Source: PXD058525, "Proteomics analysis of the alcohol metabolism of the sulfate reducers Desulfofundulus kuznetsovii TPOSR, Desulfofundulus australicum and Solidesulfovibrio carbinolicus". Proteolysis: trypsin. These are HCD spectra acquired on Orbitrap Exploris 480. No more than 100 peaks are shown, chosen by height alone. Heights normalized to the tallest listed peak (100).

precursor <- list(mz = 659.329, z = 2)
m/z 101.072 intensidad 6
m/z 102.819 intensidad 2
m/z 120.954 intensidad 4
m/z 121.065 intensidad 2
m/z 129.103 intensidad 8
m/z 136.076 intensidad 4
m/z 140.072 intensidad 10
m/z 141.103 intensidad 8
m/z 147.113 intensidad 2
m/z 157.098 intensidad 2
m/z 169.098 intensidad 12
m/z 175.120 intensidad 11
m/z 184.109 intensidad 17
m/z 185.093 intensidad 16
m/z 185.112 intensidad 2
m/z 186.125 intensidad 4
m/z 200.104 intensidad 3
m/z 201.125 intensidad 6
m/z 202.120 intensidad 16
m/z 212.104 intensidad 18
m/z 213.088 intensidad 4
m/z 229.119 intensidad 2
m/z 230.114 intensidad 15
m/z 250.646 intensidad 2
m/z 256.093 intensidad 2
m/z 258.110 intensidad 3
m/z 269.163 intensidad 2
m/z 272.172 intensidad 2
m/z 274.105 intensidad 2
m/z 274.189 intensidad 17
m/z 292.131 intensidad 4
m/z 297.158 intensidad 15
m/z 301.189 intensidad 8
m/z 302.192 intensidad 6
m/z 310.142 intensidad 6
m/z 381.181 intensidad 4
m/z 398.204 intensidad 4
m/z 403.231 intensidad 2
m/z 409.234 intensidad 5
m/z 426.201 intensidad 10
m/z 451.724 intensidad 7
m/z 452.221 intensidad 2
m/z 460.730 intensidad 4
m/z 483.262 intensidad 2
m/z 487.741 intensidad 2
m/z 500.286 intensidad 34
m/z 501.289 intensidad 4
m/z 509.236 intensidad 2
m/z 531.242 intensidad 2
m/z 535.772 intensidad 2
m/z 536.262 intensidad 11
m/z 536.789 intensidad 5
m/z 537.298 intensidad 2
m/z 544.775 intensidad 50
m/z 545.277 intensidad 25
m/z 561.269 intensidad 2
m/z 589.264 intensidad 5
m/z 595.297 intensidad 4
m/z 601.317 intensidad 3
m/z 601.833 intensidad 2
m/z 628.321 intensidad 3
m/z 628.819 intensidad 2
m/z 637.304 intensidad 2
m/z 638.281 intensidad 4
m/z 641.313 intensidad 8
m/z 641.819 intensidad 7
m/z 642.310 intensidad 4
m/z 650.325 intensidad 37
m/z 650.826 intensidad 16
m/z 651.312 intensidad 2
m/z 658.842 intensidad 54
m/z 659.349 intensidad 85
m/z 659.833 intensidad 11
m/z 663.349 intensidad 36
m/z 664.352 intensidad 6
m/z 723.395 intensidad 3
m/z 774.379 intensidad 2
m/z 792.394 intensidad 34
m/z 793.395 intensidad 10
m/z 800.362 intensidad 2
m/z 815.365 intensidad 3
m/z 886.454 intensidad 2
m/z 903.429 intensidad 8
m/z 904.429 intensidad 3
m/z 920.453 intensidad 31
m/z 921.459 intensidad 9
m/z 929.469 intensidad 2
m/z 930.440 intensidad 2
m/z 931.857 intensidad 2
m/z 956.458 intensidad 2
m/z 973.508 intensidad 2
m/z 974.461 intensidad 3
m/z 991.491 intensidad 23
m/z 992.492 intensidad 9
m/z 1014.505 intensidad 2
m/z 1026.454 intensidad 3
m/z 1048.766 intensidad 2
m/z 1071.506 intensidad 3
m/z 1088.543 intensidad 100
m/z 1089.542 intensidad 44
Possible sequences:
1. QTPAQEYPEVR (confidence 99%)
PTMs: none | Formula: C57H88N16O20 | Monoisotopic mass: 1316.6361 Da | Share of listed intensity explained: 69% | Backbone bonds with an ion: 10 of 10 | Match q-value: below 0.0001 | Source protein: Acyl-CoA synthetase (C3Y92_09500, A0A4P6HLJ4) | Position in protein: 456-466 | Measured neutral mass: 1316.643 Da | Residues whose order the peaks leave open: none
Peak identities:
- 175.120: y1
- 274.189: y2
- 403.231: y3
- 500.286: y4
- 663.349: y5
- 792.394: y6
- 920.453: y7
- 460.730: y7^2
- 991.491: y8
- 1088.543: y9
- 544.775: y9^2
- 595.297: y10^2
- 230.114: b2
- 398.204: b4
- 483.262: y4-NH3
- 774.379: y6-H2O
- 903.429: y7-NH3
- 451.724: y7-H2O^2
- 974.461: y8-NH3
- 1071.506: y9-NH3
- 535.772: y9-H2O^2
- 536.262: y9-NH3^2
- 212.104: b2-H2O
- 213.088: b2-NH3
- 310.142: b3-NH3
- 381.181: b4-NH3
- 509.236: b5-NH3
- 638.281: b6-NH3
- 800.362: b7-H2O
- 1026.454: b9-H2O
- 101.072: a1
- 202.120: a2
- 650.325: prec-H2O^2
- 141.103: int PA-CO
- 169.098: int PA
- 200.104: int AQ
- 201.125: int EV-CO
- 229.119: int EV
- 258.110: int QE
- 297.158: int PAQ
- 426.201: int PAQE
- 589.264: int PAQEY
- 136.076: Imm-Y
- 501.289: y4 13C
- 545.277: y9^2 13C
- 650.826: prec-H2O^2 13C
- 664.352: y5 13C
- 793.395: y6 13C
- 904.429: y7-NH3 13C
- 921.459: y7 13C
- 992.492: y8 13C
- 1089.542: y9 13C